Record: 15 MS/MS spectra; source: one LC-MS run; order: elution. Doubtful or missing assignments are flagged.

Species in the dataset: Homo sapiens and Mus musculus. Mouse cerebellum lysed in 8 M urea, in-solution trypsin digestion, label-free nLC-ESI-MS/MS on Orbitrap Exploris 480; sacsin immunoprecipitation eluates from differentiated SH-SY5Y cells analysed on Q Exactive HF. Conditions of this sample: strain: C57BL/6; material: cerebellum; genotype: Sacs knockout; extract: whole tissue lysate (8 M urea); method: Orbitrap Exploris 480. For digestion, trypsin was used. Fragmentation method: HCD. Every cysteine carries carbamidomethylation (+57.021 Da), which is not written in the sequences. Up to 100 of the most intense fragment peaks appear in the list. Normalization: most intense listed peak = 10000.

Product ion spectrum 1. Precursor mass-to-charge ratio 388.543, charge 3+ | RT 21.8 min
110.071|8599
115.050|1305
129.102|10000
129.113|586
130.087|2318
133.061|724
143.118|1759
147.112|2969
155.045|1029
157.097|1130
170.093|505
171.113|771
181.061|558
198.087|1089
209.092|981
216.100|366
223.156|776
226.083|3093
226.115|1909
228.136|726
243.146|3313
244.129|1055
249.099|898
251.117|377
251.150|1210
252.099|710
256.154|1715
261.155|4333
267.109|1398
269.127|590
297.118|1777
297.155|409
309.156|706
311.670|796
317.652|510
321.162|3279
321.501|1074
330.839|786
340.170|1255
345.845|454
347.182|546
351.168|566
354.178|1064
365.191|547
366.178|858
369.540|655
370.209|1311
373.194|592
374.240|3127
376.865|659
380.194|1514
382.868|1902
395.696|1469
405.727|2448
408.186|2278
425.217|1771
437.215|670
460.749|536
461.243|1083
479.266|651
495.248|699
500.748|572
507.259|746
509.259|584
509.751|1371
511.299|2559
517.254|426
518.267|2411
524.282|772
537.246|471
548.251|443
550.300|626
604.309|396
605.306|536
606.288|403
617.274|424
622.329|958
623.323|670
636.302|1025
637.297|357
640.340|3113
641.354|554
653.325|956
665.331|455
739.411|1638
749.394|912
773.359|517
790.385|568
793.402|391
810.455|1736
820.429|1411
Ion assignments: Imm-H 110.071, a2 129.102, y1-17 130.087, int AV-28 143.118, y1 147.112, b2 157.097, int S[Dehydrated]Q-28 170.093, int AV 171.113, int S[Dehydrated]Q 198.087, int HI-28 223.156, int IN 228.136, y2-18 243.146, y2-17 244.129, int EH-18 249.099, int HI 251.150, y4^2 256.154, y2 261.155, int EH 267.109, int S[Dehydrated]QA 269.127, int VS[Dehydrated]Q 297.155, y5-18^2 311.670, b4 354.178, int HIN 365.191, int VEH 366.178, y10^3 369.540, y6^2 370.209, y3 374.240, int EHI 380.194, precursor-17^3 382.868, b8^2 395.696, y7^2 405.727, b5-17 408.186, b5 425.217, int AVEH 437.215, y8-18^2 460.749, y8-17^2 461.243, b10-17^2 500.748, b6-17 507.259, b10^2 509.259, y4 511.299, b6 524.282, y5-18 622.329, b7-17 636.302, y5 640.340, b7 653.325, y6 739.411, b8-17 773.359, b8 790.385, y7 810.455
Putative peptide: GVS[Dehydrated]QAVEHINK
Match confidence: 0.85
Modified residues: dehydration on S3
Explained intensity: 69%

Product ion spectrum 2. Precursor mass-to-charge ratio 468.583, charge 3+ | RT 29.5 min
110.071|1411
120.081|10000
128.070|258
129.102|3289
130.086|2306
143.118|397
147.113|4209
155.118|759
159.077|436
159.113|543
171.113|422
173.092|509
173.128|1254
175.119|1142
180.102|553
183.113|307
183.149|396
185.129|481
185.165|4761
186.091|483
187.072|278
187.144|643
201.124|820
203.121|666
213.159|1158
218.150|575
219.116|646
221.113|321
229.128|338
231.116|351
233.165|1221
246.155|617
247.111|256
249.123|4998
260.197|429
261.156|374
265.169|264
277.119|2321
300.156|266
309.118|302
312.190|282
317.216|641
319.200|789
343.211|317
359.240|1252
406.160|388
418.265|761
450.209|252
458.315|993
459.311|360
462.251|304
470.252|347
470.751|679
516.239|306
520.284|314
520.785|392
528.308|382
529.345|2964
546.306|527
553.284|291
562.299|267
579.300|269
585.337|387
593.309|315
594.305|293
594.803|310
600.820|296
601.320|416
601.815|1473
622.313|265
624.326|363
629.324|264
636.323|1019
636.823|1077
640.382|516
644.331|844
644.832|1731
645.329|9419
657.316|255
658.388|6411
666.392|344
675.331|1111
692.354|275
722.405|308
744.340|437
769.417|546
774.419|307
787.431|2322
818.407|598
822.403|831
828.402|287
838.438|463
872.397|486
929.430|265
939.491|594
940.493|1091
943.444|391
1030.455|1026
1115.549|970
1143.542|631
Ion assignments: y1-18 129.102, y1-17 130.086, y1 147.113, y3^2 159.113, a2 173.092, y2 260.197, b3 300.156, y3 317.216, y12^2 601.320, y7 658.388, b7 744.340, y8-18 769.417, y8 787.431
Putative peptide: EAVSEVELGGNGLK selected as M+2
Match confidence: 0.99
Modified residues: none
Explained intensity: 22%

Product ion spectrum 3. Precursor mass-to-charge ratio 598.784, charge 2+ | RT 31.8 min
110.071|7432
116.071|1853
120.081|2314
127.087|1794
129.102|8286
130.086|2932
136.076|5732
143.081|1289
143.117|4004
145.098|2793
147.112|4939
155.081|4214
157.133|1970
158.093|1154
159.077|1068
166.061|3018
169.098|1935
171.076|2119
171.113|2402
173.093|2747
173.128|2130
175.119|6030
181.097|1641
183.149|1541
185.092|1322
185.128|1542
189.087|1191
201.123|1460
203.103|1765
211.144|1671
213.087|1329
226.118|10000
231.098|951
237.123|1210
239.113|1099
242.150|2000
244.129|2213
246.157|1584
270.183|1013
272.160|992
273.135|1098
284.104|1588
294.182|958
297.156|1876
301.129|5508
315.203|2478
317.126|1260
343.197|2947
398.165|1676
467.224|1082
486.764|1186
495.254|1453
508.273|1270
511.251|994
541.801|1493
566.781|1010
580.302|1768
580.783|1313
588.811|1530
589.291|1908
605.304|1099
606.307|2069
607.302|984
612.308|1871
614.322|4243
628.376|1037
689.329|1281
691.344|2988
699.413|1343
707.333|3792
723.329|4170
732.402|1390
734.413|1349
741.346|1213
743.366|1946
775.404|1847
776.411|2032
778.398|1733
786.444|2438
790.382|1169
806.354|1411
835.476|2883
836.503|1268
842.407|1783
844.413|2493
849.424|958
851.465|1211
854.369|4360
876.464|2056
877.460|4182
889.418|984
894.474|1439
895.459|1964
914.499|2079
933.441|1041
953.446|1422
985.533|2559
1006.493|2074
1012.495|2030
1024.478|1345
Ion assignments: Imm-F 120.081, y1-18 129.102, y1-17 130.086, a2 145.098, y1 147.112, b2-18 155.081, b2 173.093, b3-18 226.118, b3 244.129, int TAV 272.160, y2 294.182, a4 315.203, b4 343.197, precursor-64^2 566.781, y6-18 689.329, y6 707.333, y7 854.369, y8 953.446, y9 1024.478
Putative peptide: ATAVM[Oxidation]P[Oxidation]DGQFK
Match confidence: 0.35

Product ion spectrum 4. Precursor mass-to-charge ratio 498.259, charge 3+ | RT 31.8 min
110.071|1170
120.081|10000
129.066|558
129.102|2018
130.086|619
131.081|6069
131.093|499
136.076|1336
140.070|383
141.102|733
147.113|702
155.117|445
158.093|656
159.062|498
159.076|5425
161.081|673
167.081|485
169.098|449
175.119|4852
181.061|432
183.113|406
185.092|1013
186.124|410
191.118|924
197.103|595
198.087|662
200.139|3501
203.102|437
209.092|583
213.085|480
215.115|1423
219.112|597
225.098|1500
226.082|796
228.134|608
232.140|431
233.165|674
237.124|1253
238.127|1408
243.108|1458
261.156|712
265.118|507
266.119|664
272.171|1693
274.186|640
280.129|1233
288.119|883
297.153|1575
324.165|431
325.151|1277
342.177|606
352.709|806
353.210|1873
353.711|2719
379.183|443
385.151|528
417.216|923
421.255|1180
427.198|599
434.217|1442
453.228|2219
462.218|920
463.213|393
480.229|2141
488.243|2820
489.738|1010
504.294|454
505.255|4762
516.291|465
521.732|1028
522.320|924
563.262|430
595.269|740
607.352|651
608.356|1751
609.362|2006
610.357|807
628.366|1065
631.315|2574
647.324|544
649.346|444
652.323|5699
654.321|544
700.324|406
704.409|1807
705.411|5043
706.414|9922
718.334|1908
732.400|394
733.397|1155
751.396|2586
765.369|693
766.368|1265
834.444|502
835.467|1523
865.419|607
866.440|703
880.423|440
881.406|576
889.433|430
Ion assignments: Imm-F 120.081, y1-18 129.102, y1-17 130.086, y2^2 131.081, y1 147.113, b2-17 169.098, b2 186.124, y4^2 237.124, y2 261.156, b6-18 610.357, b6 628.366, y6 631.315, y12^2 654.321, y7-18 700.324, y7 718.334, y8 865.419
Putative peptide: KGVLETFSGTET[Dehydrated]NK
Match confidence: 0.35
Alternatives: KGVLETFSGT[Dehydrated]ETNK, 0.35; KGVLETFSGTE[Dehydrated]TNK, 0.15
Positional isomers that this scan does not fully resolve.

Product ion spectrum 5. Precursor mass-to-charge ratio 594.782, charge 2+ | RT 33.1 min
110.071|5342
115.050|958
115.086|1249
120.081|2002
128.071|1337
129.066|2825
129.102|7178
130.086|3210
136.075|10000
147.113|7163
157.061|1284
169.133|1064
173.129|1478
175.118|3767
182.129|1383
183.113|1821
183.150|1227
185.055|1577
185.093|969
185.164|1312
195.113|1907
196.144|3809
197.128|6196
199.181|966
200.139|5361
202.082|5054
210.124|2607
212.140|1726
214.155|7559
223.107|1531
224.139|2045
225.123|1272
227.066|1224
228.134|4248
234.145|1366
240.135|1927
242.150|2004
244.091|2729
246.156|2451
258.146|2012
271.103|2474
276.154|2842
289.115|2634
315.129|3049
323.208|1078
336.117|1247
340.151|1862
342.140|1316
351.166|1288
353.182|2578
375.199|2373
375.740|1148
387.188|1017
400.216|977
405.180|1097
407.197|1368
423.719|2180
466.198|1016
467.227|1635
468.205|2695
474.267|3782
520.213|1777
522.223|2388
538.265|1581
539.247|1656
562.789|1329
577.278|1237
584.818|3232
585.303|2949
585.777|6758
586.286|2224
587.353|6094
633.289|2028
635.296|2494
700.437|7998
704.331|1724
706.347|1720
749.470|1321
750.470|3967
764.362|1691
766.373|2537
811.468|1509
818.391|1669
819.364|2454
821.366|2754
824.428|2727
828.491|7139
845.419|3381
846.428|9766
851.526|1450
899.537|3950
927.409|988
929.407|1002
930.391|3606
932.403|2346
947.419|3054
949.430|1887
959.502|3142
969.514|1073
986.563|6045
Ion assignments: y1-18 129.102, y1-17 130.086, y1 147.113, a2 214.155, b2-18 224.139, b2-17 225.123, y2-18 240.135, b2 242.150, y2 258.146, int QDA 315.129, b3-17 353.182, y3 405.180, b4-18 467.227, b4-17 468.205, y4 520.213, b5-18 538.265, b5-17 539.247, precursor-64^2 562.789, precursor-18^2 585.777, y5 633.289, y6 704.331, b7-18 766.373, y7 819.364, y8-18 929.407, y8-17 930.391, y8 947.419
Putative peptide: QIQDAIDM[Oxidation]E[Dehydrated]K
Match confidence: 0.85
Alternatives: QIQDAID[Dehydrated]M[Oxidation]EK, 0.05
Positional isomers that this scan does not fully resolve.
Modified residues: oxidation on M8 and dehydration on E9
Explained intensity: 28%

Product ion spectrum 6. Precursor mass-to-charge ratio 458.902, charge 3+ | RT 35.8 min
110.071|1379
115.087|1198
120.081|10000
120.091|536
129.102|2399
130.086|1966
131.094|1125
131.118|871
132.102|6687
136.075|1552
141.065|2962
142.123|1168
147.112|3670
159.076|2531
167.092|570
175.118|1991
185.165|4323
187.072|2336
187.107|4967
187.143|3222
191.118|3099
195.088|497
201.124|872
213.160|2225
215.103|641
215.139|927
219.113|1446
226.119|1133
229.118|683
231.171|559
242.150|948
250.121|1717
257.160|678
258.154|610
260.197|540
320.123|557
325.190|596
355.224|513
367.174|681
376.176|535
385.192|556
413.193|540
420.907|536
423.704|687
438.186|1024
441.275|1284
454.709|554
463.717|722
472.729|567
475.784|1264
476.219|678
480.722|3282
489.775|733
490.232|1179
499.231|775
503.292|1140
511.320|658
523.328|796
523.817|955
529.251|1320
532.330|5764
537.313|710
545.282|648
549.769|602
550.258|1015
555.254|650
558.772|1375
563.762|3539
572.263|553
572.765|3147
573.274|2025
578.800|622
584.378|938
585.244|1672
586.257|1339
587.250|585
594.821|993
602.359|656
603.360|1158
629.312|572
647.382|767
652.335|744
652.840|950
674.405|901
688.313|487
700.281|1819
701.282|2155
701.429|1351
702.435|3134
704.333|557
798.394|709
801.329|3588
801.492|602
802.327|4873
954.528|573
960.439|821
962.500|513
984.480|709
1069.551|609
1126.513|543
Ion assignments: Imm-H 110.071, Imm-F 120.081, y1 132.102, a2 191.118, y2-18 213.160, b2 219.113, y2 231.171, b7^2 423.704, b8^2 480.722, b9^2 529.251, b10-18^2 563.762, b10^2 572.765, y10^2 578.800, b8 960.439, b10-18 1126.513
Putative peptide: FAGH[Oxidation]NFRNPSVL
Match confidence: 0.25
Alternatives: FAGHNFRNP[Oxidation]SVL, 0.10
Positional isomers that this scan does not fully resolve.

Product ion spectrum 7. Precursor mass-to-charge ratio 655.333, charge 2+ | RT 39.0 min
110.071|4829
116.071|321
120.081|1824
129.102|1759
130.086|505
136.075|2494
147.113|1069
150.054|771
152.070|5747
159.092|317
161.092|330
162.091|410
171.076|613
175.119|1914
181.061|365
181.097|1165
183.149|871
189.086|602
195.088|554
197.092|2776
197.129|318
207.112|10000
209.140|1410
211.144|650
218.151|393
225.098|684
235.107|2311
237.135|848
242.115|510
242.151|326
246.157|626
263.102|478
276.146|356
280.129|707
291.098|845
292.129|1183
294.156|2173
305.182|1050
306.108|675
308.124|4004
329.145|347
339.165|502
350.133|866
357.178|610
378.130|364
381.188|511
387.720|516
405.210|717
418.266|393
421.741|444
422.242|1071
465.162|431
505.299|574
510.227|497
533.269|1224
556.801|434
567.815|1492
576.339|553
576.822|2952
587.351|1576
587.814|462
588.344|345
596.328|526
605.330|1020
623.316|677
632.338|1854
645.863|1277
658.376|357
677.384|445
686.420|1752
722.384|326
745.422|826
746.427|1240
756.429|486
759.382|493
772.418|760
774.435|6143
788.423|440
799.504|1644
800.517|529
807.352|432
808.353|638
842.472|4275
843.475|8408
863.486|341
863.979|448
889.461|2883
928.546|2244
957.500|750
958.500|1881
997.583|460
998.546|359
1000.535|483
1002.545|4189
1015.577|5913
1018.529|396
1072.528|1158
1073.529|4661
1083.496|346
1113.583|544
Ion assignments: no ion series assigned
Putative peptide: no reliable match

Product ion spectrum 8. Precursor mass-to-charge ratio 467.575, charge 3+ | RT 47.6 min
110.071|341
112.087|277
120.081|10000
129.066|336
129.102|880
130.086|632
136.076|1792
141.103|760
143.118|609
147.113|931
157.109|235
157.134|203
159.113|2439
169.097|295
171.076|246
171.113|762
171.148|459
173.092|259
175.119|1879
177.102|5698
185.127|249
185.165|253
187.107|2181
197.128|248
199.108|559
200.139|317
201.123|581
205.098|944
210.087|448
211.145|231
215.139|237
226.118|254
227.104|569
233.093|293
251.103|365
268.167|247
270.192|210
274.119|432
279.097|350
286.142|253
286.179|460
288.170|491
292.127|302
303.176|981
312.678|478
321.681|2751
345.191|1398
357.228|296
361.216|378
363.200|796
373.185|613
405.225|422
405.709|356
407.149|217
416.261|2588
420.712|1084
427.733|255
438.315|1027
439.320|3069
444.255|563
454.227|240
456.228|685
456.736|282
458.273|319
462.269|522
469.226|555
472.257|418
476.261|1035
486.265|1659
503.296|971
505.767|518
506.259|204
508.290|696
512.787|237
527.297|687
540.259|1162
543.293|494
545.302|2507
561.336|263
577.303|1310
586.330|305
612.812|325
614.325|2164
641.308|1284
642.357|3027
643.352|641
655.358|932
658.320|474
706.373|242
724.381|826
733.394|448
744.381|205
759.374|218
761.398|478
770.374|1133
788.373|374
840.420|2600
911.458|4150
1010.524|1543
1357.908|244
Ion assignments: Imm-R-17 112.087, Imm-F 120.081, int VA-28 143.118, y1-18 157.109, int SV-28 159.113, int SV-18 169.097, int VA 171.113, y1 175.119, a2 177.102, int SV 187.107, int PE-28 199.108, b2 205.098, int PE 227.104, b3-18 274.119, b3 292.127, y2 303.176, y5-18^2 312.678, y5^2 321.681, y6^2 363.200, b4-18 373.185, y3 416.261, y7^2 420.712, y8^2 456.228, b5-18 472.257, y9^2 505.767, y4-18 527.297, b6-18 543.293, y4 545.302, y5 642.357, b7-18 658.320, b8 759.374, y7 840.420, y8 911.458, y9 1010.524
Putative peptide: GFSVVADT[Dehydrated]PELQR
Match confidence: 0.80
Alternatives: GFSVVAD[Dehydrated]TPELQR, 0.10
Positional isomers that this scan does not fully resolve.

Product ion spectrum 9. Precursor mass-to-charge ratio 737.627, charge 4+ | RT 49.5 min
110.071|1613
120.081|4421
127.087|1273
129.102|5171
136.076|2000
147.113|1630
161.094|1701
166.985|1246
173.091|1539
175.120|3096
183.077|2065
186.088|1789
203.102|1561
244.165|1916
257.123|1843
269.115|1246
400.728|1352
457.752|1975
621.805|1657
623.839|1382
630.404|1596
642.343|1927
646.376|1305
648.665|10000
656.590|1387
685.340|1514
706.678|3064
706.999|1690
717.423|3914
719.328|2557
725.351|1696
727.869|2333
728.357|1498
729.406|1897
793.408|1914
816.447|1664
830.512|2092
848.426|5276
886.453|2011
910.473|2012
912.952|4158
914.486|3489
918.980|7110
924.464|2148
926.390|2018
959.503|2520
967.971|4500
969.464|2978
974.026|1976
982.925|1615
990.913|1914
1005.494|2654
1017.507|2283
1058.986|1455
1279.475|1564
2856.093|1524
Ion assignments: Imm-H 110.071, Imm-F 120.081, y1 175.120, b7^2 400.728, b8^2 457.752, y5 630.404, b19^3 706.678, y6 717.423, b6 729.406, y7 830.512, y23^3 848.426, b8 914.486, y17-98^2 918.980, y16^2 924.464, y17^2 967.971, y18^2 1017.507
Putative peptide: TFRIPNANVSGSHRGS[Phospho]VQELSTIQIR
Match confidence: 0.55
Alternatives: TFRIPNANVSGS[Phospho]HRGSVQELSTIQIR, 0.25
Positional isomers that this scan does not fully resolve.

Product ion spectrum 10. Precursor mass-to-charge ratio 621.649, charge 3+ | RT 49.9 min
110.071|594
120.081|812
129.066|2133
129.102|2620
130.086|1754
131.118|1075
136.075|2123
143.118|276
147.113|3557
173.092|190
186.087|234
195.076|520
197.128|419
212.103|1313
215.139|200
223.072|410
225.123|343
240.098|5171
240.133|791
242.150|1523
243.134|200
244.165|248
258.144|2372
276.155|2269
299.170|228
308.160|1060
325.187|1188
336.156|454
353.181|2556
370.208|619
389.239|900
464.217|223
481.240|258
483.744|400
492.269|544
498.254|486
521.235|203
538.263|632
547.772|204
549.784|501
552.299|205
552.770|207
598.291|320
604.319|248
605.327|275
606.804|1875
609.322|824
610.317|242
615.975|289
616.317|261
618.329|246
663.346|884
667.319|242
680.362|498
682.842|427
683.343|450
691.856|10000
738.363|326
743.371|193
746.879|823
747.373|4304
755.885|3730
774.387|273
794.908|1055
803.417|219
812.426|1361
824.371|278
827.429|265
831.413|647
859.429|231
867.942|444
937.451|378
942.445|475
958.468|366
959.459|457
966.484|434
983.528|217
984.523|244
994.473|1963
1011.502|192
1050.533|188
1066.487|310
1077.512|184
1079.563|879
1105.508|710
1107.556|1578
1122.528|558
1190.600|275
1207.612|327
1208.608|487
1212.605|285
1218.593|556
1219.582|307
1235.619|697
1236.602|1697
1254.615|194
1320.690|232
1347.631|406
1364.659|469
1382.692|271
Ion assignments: Imm-F 120.081, int AG 129.066, y1-18 129.102, y1-17 130.086, Imm-Y 136.075, y1 147.113, int QG 186.087, a2 212.103, int IE-28 215.139, b2-17 223.072, int IE-18 225.123, b2 240.098, int QL 242.150, int IE 243.134, y2-18 258.144, y2 276.155, int LQG 299.170, a3 325.187, b3-17 336.156, b3 353.181, int QLQ 370.208, y3 389.239, b4-17 464.217, b4 481.240, y8^2 492.269, b5-17 521.235, b5 538.263, y9^2 549.784, y4 552.299, y10-17^2 598.291, y10^2 606.804, y5 609.322, precursor-17^3 615.975, y11^2 663.346, y6 680.362, y12-17^2 683.343, y12^2 691.856, y13-18^2 746.879, b7-18 747.373, y13^2 755.885, y14-18^2 803.417, y14^2 812.426, y7 827.429, y15-17^2 867.942, y8 983.528, y8 isotope 984.523, y10 1212.605, b11-18 1236.602, b11 1254.615
Putative peptide: [Glu->pyro-Glu]-EQLQGLNDRFAGYIEK
Match confidence: 0.75

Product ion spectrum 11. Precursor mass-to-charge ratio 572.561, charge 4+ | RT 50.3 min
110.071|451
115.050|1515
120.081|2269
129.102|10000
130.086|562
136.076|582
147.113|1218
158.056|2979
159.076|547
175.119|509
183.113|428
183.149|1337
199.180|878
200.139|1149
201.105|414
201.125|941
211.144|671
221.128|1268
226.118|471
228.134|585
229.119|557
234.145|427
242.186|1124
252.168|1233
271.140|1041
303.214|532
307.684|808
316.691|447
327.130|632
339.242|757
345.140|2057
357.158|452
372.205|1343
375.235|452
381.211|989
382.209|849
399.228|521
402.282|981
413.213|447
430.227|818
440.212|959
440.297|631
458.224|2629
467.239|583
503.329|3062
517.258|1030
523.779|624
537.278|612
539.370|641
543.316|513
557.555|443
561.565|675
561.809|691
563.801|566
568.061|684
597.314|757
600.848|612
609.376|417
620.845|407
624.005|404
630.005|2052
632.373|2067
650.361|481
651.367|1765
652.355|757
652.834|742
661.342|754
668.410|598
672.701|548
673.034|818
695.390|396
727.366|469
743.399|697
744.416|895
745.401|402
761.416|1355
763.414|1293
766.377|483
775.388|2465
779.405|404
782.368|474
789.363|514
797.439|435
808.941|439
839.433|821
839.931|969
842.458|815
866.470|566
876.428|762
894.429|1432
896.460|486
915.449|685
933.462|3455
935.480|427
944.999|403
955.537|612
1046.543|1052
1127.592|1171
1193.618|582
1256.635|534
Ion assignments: y1-18 129.102, y1-17 130.086, y1 147.113, y2-18 242.186, y5^2 316.691, y6-18^2 372.205, y6^2 381.211, y5 632.373, y6-18 743.399, y6 761.416
Putative peptide: IASLERNIRDLEDEIQMLK selected as M+1
Match confidence: 0.55

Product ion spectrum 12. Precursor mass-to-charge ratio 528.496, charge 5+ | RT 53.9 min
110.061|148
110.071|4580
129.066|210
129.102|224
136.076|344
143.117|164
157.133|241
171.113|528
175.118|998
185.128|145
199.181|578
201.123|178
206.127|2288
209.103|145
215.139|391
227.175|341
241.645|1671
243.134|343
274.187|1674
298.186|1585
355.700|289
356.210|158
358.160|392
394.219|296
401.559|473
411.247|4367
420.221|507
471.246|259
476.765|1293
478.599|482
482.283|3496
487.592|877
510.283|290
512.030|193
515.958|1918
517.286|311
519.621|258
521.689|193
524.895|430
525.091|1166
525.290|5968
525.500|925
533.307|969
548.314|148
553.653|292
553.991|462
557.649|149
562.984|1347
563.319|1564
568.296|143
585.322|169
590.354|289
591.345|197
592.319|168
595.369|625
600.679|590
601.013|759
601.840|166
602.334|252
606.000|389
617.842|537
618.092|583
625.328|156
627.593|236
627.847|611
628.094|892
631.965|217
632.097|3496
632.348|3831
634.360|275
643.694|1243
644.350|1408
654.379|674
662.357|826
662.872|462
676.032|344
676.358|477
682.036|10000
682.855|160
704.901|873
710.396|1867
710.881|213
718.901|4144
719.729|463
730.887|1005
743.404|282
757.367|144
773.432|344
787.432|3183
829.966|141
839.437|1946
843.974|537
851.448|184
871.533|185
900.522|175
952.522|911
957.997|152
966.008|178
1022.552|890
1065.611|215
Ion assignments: Imm-H 110.071, int GA 129.066, a2 143.117, int IA-28 157.133, b2 171.113, y1 175.118, int IA 185.128, int LL-28 199.181, y3^2 206.127, int AH 209.103, int LE-28 215.139, int LL 227.175, y4^2 241.645, int LE 243.134, y2 274.187, y5^2 298.186, y6^2 355.700, int LED 358.160, y3-17 394.219, y10^3 401.559, y3 411.247, y7^2 420.221, int LLED 471.246, y8^2 476.765, y4 482.283, precursor-18^5 524.895, precursor-17^5 525.091, b14^3 525.290, y9^2 533.307, b15^3 562.984, b15^3 isotope 563.319, b11^2 590.354, y5 595.369, b16^3 600.679, b16^3 isotope 601.013, y10^2 601.840, b17^3 643.694, b12^2 654.379, b18^3 682.036, y6 710.396, b13^2 718.901, b19^3 719.729, b20^3 743.404, b14^2 787.432, y7 839.437, b15^2 843.974, y14^2 851.448, b16^2 900.522, y8 952.522, b18^2 1022.552, y9 1065.611
Putative peptide: LGAAR[Methyl]GQLRLEQEHLLEDIAHVR
Match confidence: 0.70
Alternatives: LGAARGQLR[Methyl]LEQEHLLEDIAHVR, 0.15
Positional isomers that this scan does not fully resolve.

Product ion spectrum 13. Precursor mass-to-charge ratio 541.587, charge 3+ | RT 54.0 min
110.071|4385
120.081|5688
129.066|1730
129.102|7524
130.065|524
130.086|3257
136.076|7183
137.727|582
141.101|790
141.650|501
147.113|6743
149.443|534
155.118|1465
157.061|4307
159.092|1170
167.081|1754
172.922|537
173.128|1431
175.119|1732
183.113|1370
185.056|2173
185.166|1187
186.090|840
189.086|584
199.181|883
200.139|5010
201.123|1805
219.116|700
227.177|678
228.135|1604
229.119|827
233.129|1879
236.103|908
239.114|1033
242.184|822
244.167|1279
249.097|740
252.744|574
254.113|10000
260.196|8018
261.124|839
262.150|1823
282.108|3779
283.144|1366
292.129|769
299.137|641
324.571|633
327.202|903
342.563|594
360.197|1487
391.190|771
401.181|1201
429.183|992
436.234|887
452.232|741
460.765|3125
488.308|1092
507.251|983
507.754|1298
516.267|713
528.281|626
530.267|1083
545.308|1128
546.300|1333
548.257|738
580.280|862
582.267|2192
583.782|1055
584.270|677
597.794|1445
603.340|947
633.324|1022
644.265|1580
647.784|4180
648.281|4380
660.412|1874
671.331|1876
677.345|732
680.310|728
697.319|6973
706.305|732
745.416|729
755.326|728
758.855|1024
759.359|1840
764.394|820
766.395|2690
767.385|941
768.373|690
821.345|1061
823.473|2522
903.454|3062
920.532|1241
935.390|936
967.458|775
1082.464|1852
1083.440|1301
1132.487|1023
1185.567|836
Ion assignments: Imm-H 110.071, Imm-F 120.081, y1-18 129.102, y1-17 130.086, Imm-Y 136.076, y1 147.113, a2 157.061, b2 185.056, y2-18 242.184, a3 254.113, y2 260.196, b3 282.108, a4 401.181, b4 429.183, y7^2 452.232, y4 488.308, y8-18^2 507.251, y8-17^2 507.754, y8^2 516.267, y9^2 597.794, y5 603.340, y10^2 671.331, y6 766.395, y7 903.454
Putative peptide: DS[Dehydrated]PFYQHYDLDLK
Match confidence: 0.50
Alternatives: D[Dehydrated]SPFYQHYDLDLK, 0.35
Positional isomers that this scan does not fully resolve.

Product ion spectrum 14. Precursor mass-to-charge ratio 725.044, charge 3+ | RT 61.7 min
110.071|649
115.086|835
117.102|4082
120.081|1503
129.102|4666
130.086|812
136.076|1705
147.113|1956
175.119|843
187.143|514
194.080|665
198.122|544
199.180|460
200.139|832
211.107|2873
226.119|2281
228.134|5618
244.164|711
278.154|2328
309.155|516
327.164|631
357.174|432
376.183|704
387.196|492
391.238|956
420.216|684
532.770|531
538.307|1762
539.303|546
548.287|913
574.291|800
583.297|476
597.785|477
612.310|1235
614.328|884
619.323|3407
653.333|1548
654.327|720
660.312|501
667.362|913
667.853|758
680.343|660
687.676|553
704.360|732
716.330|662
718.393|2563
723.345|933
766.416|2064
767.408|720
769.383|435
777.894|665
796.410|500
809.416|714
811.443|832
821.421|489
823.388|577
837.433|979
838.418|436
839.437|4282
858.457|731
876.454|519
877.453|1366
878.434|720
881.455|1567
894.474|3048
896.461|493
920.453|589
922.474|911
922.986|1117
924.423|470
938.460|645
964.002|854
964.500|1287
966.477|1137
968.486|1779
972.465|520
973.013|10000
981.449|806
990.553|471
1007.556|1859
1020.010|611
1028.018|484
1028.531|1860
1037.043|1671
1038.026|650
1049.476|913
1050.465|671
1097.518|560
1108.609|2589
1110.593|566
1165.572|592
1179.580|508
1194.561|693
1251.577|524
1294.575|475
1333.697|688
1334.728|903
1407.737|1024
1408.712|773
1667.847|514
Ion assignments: Imm-F 120.081, y1-18 129.102, y1-17 130.086, y1 147.113, int PQ-28 198.122, a2 200.139, b2-17 211.107, int PQ 226.119, b2 228.134, y2 278.154, int PQT-18 309.155, int PQT 327.164, int QLD 357.174, int TER 387.196, y3 391.238, b7^2 420.216, b9^2 532.770, y4 538.307, b10-18^2 574.291, b10^2 583.297, b5 614.328, y5 653.333, y11^2 667.362, y6 766.416, b14-17^2 809.416, a7 811.443, b7-18 821.421, b7 839.437, y7-18 876.454, y7-17 877.453, y7 894.474, y16-18^2 964.002, y16-17^2 964.500, y16^2 973.013, y8 1007.556, y17-17^2 1028.531, y17^2 1037.043, y9 1108.609
Putative peptide: VQTERPQPQTLQLDFLMK selected as M+1
Match confidence: 0.90
Modified residues: none
Explained intensity: 56%

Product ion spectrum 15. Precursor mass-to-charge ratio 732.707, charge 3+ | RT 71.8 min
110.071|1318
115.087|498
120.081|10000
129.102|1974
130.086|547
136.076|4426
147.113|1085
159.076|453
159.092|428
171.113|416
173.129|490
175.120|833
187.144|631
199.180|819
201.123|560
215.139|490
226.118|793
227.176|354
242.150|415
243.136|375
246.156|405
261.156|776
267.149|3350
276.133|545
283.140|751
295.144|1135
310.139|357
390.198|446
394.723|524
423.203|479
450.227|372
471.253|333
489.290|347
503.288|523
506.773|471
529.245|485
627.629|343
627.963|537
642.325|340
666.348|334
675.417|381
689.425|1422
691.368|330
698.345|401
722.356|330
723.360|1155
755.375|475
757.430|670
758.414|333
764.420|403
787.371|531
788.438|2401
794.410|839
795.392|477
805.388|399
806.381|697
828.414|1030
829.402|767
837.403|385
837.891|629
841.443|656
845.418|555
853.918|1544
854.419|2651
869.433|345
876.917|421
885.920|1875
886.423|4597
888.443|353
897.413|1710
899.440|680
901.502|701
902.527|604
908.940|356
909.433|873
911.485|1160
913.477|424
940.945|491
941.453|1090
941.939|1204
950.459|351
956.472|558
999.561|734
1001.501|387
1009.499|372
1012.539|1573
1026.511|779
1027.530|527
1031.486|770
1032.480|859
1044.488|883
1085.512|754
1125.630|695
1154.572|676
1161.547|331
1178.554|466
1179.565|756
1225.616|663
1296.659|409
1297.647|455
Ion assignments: Imm-F 120.081, y1-18 129.102, y1-17 130.086, Imm-Y 136.076, y1 147.113, b2 242.150, y7 841.443, b9 911.485, y8 956.472, b10 1012.539, y9 1085.512
Putative peptide: QILVGDIGDTVEDPYTSFVK
Match confidence: 0.30
Alternatives: LEVIEEEGKVGPDEDKPPSK selected as M+1, 0.05
The fragments do not clearly separate these candidates.